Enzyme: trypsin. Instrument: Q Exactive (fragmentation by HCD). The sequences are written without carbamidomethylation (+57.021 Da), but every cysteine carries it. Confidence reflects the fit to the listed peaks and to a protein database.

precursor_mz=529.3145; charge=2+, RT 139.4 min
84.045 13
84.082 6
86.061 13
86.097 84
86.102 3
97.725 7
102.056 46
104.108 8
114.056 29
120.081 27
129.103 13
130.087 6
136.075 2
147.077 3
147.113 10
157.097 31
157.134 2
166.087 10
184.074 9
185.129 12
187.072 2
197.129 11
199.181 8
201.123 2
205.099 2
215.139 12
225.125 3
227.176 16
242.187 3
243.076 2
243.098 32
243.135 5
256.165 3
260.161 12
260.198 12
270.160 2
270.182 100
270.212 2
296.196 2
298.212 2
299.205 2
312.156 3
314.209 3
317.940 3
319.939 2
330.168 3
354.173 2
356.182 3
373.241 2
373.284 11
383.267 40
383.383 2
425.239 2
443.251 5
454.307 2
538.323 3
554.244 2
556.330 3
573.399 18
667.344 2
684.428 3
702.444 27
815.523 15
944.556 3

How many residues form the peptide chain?
Residue count: 9.

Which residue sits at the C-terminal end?
K (lysine).

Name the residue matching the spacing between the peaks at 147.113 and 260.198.
gap=113.085; residue=leucine or isoleucine (L/I); residue mass=113.084

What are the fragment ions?
84.045 [Imm-E-H2O] | 84.082 [Imm-K-NH3] | 86.061 [a1] | 86.097 [Imm-L/I] | 102.056 [Imm-E] | 114.056 [b1] | 129.103 [y1-H2O] | 130.087 [y1-NH3] | 147.113 [y1] | 242.187 [y2-H2O] | 243.098 [b2] | 260.198 [y2] | 296.196 [internal SIL-H2O] | 312.156 [internal LES-H2O] | 314.209 [internal SIL] | 330.168 [internal LES] | 356.182 [b3] | 373.284 [y3] | 443.251 [internal LESI] | 554.244 [b5-H2O] | 573.399 [y5] | 684.428 [y6-H2O] | 702.444 [y6] | 815.523 [y7]

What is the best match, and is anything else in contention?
{"(+42.01)-AELESILLK": "almost certain"}

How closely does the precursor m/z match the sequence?
Calculated m/z 529.3106 implies an error of +7.3 ppm.

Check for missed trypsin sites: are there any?
Count: 0.

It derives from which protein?
Importin N-terminal domain-containing protein (NEMVEDRAFT_v1g248390, A7T0R7), residues 2 to 10.

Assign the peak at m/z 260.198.
Assignment for m/z 260.198: y2, i.e. the last 2 residues (LK), charge 1+.